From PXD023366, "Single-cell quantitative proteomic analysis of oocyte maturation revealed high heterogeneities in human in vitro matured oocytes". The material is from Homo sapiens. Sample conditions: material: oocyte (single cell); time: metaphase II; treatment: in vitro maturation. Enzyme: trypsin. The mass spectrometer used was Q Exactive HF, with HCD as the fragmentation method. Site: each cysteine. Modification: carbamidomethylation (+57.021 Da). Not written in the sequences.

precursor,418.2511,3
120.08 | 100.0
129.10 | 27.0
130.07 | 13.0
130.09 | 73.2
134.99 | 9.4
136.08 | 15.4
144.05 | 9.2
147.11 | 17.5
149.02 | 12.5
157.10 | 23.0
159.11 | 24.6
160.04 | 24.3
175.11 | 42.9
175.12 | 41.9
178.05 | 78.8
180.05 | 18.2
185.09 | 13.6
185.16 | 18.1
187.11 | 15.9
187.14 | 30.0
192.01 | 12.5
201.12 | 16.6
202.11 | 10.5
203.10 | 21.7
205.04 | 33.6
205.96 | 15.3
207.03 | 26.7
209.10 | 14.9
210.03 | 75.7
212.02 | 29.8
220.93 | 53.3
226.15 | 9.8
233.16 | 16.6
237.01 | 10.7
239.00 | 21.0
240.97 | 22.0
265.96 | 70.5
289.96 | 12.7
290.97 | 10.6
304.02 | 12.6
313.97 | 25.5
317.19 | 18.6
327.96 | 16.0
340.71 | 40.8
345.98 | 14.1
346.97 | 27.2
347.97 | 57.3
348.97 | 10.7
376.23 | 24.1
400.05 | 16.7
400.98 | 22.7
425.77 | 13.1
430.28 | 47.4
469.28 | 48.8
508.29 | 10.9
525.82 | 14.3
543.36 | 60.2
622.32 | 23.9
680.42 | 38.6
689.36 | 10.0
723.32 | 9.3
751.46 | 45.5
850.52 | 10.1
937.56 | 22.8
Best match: TTISVAHLLAAR
Match confidence: 99%
Close rivals: none
Modified residues: none; Chemical formula: C55H97N17O16; Calculated monoisotopic mass: 1251.7299 Da; Explained intensity: 29%; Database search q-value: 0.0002; Source protein: Protein FAM98A (FAM98A, Q8NCA5); Observed mass: 1251.731 Da; Residues the ladder does not order: none
Fragment annotation: y1 175.12; y3 317.19; y4 430.28; y5 543.36; y6 680.42; y6(2+) 340.71; y7 751.46; y7(2+) 376.23; y8 850.52; y8(2+) 425.77; y9 937.56; y9(2+) 469.28; y10(2+) 525.82; b2 203.10; b2-H2O 185.09; a2 175.11